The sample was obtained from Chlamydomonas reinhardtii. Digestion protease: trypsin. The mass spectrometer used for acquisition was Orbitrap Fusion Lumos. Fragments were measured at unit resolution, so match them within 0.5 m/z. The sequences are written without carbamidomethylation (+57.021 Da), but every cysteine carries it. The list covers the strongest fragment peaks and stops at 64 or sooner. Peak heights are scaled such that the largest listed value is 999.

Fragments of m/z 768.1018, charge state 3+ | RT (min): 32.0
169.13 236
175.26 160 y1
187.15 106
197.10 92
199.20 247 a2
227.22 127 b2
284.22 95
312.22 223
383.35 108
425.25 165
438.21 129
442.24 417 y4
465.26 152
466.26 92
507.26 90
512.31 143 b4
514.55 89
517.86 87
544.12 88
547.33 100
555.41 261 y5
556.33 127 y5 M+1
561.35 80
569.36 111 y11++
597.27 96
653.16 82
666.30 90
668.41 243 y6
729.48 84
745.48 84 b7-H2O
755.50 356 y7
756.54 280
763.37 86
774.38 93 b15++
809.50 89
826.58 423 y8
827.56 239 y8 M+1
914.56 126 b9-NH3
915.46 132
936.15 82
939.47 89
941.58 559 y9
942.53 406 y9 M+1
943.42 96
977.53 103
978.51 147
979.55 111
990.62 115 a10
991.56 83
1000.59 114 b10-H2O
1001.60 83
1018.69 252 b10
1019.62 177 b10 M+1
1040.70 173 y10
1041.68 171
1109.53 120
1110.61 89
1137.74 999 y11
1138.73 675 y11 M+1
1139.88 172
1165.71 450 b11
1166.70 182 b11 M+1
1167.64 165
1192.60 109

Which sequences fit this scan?
LLERPGPPASFPVDASLLPAVR, 0.99

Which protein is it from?
ATP-dependent RNA helicase (CHLRE_01g022350v5, A0A2K3E676), residues 1119 to 1140.

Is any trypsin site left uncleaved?
None present.

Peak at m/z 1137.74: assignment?
m/z 1137.74 is identified as y11, representing the last 11 residues (PVDASLLPAVR), charge 1+.

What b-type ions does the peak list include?
b2, b4, b10, b11 and b15.